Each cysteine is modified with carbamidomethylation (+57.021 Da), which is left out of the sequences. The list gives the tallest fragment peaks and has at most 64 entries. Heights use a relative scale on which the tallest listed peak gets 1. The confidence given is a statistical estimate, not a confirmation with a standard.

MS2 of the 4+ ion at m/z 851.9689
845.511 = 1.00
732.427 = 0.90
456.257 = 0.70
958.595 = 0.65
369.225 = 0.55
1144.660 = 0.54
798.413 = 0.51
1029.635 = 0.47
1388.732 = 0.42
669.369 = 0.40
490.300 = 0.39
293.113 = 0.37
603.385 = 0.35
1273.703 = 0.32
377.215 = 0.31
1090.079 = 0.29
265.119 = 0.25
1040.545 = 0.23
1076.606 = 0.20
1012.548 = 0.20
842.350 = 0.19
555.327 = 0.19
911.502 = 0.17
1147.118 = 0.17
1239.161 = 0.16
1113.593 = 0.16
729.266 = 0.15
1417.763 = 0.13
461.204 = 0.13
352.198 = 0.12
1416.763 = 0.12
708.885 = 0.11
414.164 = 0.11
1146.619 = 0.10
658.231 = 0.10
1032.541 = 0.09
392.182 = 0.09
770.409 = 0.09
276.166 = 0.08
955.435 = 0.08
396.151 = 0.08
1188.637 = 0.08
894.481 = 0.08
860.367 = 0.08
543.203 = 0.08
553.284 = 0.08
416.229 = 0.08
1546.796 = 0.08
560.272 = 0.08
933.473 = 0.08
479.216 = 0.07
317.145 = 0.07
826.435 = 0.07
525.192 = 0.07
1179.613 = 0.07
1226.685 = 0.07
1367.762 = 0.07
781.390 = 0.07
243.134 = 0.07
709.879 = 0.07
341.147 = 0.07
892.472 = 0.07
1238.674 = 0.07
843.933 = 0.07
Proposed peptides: {"YEVSVYALKDTLTSRPAQGVITTLENVSPPR": 0.90}
Molecular formula: C151H246N40O49
Error: +14.0 ppm
Intensity explained: 41%
Protein match: Fibronectin (Fn1, P11276)
Location: 1878-1908
Species: Mus musculus
Residues whose order the peaks leave open: Y1-E2, V5-G19, P29-R31
Assignments: y3 +PPR (369.225); y4 +S (456.257); y5 +V (555.327); y6 +N (669.369); y7 +E (798.413); y8 +L (911.502); y9 +T (1012.548); y10 +T (1113.593); y11 +I (1226.685); b2 +YE (293.113); b3 +V (392.182); b4 +S (479.216); b19^2+ (1040.545); b20^2+ +V (1090.079); b21^2+ +I (1146.619); y3-NH3 (352.198); y7-NH3 (781.390); y8-NH3 (894.481); b4-H2O (461.204); b5-H2O (560.272); b22-NH3^2+ (1188.637); b23-H2O^2+ (1238.674); b23-NH3^2+ (1239.161); b26-H2O^2+ (1416.763); a2 (265.119); b21^2+ isotope (1147.118)

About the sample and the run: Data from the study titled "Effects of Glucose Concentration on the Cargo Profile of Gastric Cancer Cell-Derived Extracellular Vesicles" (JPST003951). The sample material stems from Mus musculus. Experimental condition: strain: GAN-KP gastric cancer cells; material: extracellular vesicles from conditioned medium. The proteins were cleaved with trypsin. Spectrometer: Q Exactive.